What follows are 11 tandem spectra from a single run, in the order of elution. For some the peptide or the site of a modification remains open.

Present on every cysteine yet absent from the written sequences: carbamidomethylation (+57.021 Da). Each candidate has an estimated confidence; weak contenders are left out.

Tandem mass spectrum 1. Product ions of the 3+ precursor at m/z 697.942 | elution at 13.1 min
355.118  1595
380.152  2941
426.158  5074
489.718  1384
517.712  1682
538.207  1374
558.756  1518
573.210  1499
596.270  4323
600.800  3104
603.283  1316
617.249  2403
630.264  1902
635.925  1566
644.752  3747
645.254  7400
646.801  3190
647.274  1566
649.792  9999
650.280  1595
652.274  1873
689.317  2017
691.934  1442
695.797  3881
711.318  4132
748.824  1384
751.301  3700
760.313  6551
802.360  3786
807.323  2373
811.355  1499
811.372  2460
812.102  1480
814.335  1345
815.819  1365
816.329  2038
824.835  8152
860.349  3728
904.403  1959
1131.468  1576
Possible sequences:
1. EGGEAEESATDTTS[Phospho]ETNKR (50%)
2. EGGEAEESATDTTSET[Phospho]NKR (25%)
3. EGGEAEESATDTT[Phospho]SETNKR (5%)
From protein: Phosphoprotein associated with glycosphingolipid-enriched microdomains 1 (PAG1, Q9NWQ8) | Location: 275-293
Assigned peaks under the best match: 355.12 [b_4-18], 426.16 [b_5-18], 573.21 [b_6], 603.28 [y_11-98^2], 635.93 [y_17^3], 646.80 [y_12-98^2], 652.27 [y_11^2], 691.93 [prec-18^3], 695.80 [y_12^2], 711.32 [y_13-98^2], 751.30 [y_13-18^2], 760.31 [y_13^2], 811.37 [y_15-98^2], 814.34 [y_6], 815.82 [y_14-18^2], 816.33 [y_14-17^2], 824.84 [y_14^2], 860.35 [y_15^2], 904.40 [y_17-98^2], 1131.47 [y_9]

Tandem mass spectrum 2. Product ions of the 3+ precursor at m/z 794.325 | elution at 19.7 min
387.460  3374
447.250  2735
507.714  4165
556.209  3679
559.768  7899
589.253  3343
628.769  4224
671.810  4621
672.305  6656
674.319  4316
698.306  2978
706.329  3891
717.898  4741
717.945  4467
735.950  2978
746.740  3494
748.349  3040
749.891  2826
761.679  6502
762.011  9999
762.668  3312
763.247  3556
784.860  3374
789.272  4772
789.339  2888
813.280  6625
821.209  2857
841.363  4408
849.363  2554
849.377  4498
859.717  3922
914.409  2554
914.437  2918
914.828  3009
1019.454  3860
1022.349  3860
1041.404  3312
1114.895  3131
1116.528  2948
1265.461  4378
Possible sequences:
1. KS[Phospho]CVEEPEPEPEAAEGDGDKK (90%)
Matched intensity: 35% | From protein: Hepatoma-derived growth factor (HDGF, P51858) | Location: 106-126 | Order taken from the database: K1-E5, P7-E8, P9-E10, E12-A14, E15-D17, G18-K21
Assigned peaks: 447.25 [y_4], 671.81 [y_13^2], 748.35 [y_7], 761.68 [prec-98^3], 762.01 [prec-98^3+i], 784.86 [y_15^2], 813.28 [b_6], 849.38 [y_16^2], 1019.45 [y_10], 1022.35 [b_8-17], 1116.53 [y_11], 1265.46 [b_10]

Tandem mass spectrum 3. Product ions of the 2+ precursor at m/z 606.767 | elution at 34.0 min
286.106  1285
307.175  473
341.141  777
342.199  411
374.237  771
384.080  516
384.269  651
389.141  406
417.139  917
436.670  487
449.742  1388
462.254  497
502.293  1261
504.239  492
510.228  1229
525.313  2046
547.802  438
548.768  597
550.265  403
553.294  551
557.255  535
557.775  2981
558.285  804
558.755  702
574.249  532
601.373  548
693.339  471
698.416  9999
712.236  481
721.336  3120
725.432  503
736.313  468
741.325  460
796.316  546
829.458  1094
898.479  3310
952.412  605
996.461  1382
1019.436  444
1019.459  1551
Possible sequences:
1. SES[Phospho]MPVQLNK (98%)
Matched intensity: 56% | From protein: TBC1 domain family member 5 (TBC1D5, Q92609) | Location: 520-529 | Order taken from the database: S1-E2, L8-K10
Assigned peaks: 286.11 [b_3-98], 374.24 [y_3], 384.08 [b_3], 417.14 [b_4-98], 449.74 [y_8-98^2], 502.29 [y_4], 557.78 [prec-98^2], 601.37 [y_5], 698.42 [y_6], 741.33 [b_7-98], 829.46 [y_7], 898.48 [y_8-98], 996.46 [y_8]

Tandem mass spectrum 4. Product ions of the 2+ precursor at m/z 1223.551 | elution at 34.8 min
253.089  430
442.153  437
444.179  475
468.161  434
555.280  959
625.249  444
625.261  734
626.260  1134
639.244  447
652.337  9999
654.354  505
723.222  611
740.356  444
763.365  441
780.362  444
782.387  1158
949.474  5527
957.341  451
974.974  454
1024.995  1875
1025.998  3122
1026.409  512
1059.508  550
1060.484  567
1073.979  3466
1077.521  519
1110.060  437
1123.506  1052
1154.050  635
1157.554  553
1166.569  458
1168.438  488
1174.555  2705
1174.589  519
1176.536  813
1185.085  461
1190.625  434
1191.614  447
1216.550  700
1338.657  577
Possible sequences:
1. AEVPGATGGDS[Phospho]PHLQPAEPPGEPR (90%)
Matched intensity: 60% | From protein: Myelin expression factor 2 (MYEF2, Q9P2K5) | Location: 7-30 | Order taken from the database: A1-E2, P4-G9, D10-H13, P16-E18, P20-R24
Assigned peaks: 555.28 [y_5], 652.34 [y_6], 740.36 [b_9], 763.37 [y_7-18], 949.47 [y_9], 1025.00 [y_21-98^2], 1059.51 [y_10-18], 1073.98 [y_21^2], 1077.52 [y_10], 1123.51 [y_22^2], 1174.56 [prec-98^2], 1190.63 [y_11]

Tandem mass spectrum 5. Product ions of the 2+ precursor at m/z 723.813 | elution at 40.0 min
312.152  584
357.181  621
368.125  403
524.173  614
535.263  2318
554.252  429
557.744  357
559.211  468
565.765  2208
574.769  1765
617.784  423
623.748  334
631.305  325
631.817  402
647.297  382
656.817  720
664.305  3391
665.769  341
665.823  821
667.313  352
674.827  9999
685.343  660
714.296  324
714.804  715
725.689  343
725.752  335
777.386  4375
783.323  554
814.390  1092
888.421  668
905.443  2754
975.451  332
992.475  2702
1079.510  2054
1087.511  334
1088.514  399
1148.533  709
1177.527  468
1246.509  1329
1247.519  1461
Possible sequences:
1. SLS[Phospho]SSQLECLSR (98%)
Matched intensity: 80% | From protein: Palmitoyltransferase ZDHHC23 (ZDHHC23, Q8IYP9) | Location: 204-215 | Order taken from the database: S1-L2, C9-R12
Assigned peaks: 368.13 [b_3], 524.17 [b_5-18], 535.26 [y_4], 574.77 [y_10-98^2], 623.75 [y_10^2], 631.31 [y_11-98^2], 664.31 [y_5], 674.83 [prec-98^2], 685.34 [b_7-98], 714.80 [prec-18^2], 777.39 [y_6], 783.32 [b_7], 814.39 [b_8-98], 888.42 [y_7-17], 905.44 [y_7], 975.45 [y_8-17], 992.48 [y_8], 1079.51 [y_9], 1087.51 [b_10-98], 1088.51 [b_10-98+i], 1148.53 [y_10-98], 1246.51 [y_10], 1247.52 [y_10+i]

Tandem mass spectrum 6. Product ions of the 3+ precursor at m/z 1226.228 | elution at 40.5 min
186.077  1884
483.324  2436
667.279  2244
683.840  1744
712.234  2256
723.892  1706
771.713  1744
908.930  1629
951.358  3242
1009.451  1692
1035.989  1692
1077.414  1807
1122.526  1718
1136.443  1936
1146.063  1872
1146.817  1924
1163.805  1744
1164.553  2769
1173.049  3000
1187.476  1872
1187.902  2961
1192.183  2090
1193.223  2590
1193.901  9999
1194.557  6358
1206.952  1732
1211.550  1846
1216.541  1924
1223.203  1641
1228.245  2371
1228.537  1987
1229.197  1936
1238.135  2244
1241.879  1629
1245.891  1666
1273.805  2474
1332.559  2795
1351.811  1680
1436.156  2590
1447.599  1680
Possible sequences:
1. KLQLGTSQEGQGQTAS[Phospho]HGELLTPVAGGPAAGCCCR (25%)
2. KLQLGTS[Phospho]QEGQGQTASHGELLTPVAGGPAAGCCCR (15%)
3. KLQLGTSQEGQGQT[Phospho]ASHGELLTPVAGGPAAGCCCR (10%)
4. KLQLGTSQEGQGQTASHGELLT[Phospho]PVAGGPAAGCCCR (5%)
Assigned peaks under the best match: 483.32 [b_4], 712.23 [y_5], 951.36 [y_8], 1009.45 [b_19^2], 1122.53 [b_21^2], 1136.44 [y_11], 1164.55 [b_22-17^2], 1173.05 [b_22^2], 1216.54 [y_23-18^2], 1332.56 [y_13]

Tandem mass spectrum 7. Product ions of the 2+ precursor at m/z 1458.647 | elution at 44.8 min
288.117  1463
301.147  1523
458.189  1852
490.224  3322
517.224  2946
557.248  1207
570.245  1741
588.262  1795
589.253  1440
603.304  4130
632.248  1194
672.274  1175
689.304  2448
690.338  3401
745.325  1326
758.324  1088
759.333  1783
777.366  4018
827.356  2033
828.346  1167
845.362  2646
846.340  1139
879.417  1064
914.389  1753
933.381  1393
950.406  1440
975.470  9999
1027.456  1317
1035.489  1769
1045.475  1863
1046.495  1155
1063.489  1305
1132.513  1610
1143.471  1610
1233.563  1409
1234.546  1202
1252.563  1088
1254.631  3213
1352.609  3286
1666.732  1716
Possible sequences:
1. NSVDTATSSSLSTPSEPLS[Phospho]PTSSLGEER (90%)
Matched intensity: 75% | From protein: Glycogen [starch] synthase, muscle (GYS1, P13807) | Location: 709-736 | Order taken from the database: N1-V3, D4-T5, S12-E16, P17-S19, P20-T21, G25-R28
Assigned peaks: 288.12 [internal-DTA], 301.15 [b_3], 490.22 [y_4], 517.22 [b_5], 570.25 [b_6-18], 588.26 [b_6], 603.30 [y_5], 672.27 [b_7-17], 689.30 [b_7], 690.34 [y_6], 758.32 [b_8-18], 777.37 [y_7], 845.36 [b_9-18], 846.34 [b_9-17], 933.38 [b_10-17], 950.41 [b_10], 975.47 [y_9], 1027.46 [y_19^2], 1035.49 [a_11], 1045.48 [b_11-18], 1063.49 [b_11], 1132.51 [b_12-18], 1233.56 [b_13-18], 1234.55 [b_13-17], 1254.63 [y_12-98], 1352.61 [y_12]

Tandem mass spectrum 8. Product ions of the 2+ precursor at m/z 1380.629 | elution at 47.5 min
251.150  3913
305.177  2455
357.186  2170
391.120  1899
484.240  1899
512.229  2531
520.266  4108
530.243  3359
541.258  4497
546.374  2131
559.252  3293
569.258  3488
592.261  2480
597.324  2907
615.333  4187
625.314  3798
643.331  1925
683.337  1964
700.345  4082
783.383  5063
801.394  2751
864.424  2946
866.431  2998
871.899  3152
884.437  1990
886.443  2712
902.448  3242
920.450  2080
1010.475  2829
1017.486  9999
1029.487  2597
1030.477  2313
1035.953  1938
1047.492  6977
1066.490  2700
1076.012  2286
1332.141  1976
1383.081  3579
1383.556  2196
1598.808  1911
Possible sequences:
1. GELETLGTTYPAETLS[Phospho]PGGNATQSGTK (80%)
2. GELETLGTTYPAET[Phospho]LSPGGNATQSGTK (10%)
From protein: Bridge-like lipid transfer protein family member 1 (BLTP1, Q2LD37) | Location: 4082-4108
Assigned peaks under the best match: 305.18 [y_3], 512.23 [b_5-18], 520.27 [y_5], 530.24 [b_5], 615.33 [a_6], 625.31 [b_6-18], 643.33 [b_6], 700.35 [b_7], 783.38 [b_8-18], 801.39 [b_8], 884.44 [b_9-18], 902.45 [b_9], 920.45 [y_10], 1010.48 [y_21-98^2], 1017.49 [y_11], 1047.49 [b_10-18]

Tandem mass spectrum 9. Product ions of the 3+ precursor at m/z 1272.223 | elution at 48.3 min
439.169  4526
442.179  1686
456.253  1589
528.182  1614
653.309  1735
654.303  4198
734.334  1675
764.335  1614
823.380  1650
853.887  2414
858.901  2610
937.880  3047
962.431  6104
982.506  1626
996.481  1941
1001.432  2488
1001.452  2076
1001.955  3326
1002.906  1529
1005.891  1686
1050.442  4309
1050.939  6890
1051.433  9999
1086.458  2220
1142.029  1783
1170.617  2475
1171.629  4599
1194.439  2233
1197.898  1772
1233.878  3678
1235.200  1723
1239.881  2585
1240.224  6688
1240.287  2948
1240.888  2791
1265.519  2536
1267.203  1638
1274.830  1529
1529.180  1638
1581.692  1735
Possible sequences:
1. EKEPSYPMPVQETQAPES[Phospho]PGENSEQALQTLS[Phospho]PR (55%)
Assigned peaks: 439.17 [y_3], 653.31 [y_5], 734.33 [b_6], 764.34 [y_6-17], 853.89 [y_15^2], 962.43 [b_8], 1001.45 [y_18-98^2], 1001.96 [y_18-98^2+i], 1050.44 [y_18^2], 1050.94 [y_18^2+i], 1051.43 [y_18^2+2i], 1581.69 [b_28^2]

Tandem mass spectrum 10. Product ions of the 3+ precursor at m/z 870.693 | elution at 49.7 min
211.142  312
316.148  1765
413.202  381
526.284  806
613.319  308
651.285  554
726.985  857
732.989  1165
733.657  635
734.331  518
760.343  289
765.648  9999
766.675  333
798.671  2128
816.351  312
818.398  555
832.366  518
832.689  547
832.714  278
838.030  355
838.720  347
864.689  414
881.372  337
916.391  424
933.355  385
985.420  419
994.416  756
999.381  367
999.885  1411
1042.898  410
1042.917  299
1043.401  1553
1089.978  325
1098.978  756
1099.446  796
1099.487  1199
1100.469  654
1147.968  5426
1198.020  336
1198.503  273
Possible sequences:
1. TDVPLSS[Phospho]AEEAECHWADTELNR (85%)
Matched intensity: 66% | From protein: Protein O-linked-mannose beta-1,2-N-acetylglucosaminyltransferase 1 (POMGNT1, Q8WZA1) | Location: 242-263 | Order taken from the database: T1-D2, S7-E12, C13-W15, A16-R22
Assigned peaks: 316.15 [b_3], 413.20 [b_4], 526.28 [b_5], 613.32 [b_6], 651.29 [y_10^2], 765.65 [y_19^3], 798.67 [y_20^3], 818.40 [y_7], 838.03 [prec-98^3], 864.69 [prec-18^3], 999.38 [y_16^2], 1042.90 [y_17^2], 1098.98 [y_19-98^2], 1099.45 [y_18^2], 1099.49 [y_19-98^2+i], 1147.97 [y_19^2]

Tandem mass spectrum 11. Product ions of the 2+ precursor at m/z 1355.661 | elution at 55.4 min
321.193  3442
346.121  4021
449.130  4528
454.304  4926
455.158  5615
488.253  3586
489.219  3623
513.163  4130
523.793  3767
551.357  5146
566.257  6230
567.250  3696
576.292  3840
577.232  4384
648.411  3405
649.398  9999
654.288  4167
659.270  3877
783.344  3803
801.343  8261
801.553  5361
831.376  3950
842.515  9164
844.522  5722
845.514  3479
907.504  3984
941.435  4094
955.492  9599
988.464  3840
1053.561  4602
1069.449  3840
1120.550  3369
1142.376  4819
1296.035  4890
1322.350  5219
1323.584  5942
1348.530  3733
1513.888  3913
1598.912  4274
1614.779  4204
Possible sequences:
1. ESEVCPVPTNSPS[Phospho]PPPLPPPPPLPK (50%)
2. ESEVCPVPTNS[Phospho]PSPPPLPPPPPLPK (35%)
From protein: Zinc finger and BTB domain-containing protein 21 (ZBTB21, Q9ULJ3) | Location: 971-995
Assigned peaks under the best match: 346.12 [b_3], 454.30 [y_4], 551.36 [y_5], 648.41 [y_6], 783.34 [b_7-18], 801.34 [b_7], 842.52 [y_8], 955.49 [y_18^2], 1053.56 [y_20^2]

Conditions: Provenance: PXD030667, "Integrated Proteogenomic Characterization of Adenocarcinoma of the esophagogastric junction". The sample comes from Homo sapiens. Cleaved with trypsin. The instrument used was autoflex.